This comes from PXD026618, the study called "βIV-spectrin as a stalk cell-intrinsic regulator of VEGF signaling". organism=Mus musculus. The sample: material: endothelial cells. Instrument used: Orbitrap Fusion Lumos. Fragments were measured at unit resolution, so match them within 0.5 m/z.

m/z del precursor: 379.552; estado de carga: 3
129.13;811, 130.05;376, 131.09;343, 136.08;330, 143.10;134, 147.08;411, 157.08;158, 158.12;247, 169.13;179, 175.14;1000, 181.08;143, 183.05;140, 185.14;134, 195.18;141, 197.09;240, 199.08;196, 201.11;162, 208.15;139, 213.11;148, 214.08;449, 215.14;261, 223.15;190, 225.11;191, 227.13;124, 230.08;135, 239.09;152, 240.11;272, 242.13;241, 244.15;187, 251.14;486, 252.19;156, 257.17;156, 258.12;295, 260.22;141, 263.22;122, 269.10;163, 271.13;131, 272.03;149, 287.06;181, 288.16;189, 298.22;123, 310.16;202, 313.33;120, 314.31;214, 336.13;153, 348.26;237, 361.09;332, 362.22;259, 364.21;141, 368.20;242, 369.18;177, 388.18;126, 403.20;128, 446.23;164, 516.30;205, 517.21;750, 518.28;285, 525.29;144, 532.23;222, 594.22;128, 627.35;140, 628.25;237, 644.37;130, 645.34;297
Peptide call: (ac)-FSKSKQLTR [0.30] / QQEIIHLQK [0.20] / FSKSK(ac)QLTR [0.10] / FSK(ac)SKQLTR [0.10]
Annotation (best match): 175.14 [y1], 517.21 [y4], 518.28 [y4 isotope], 645.34 [y5]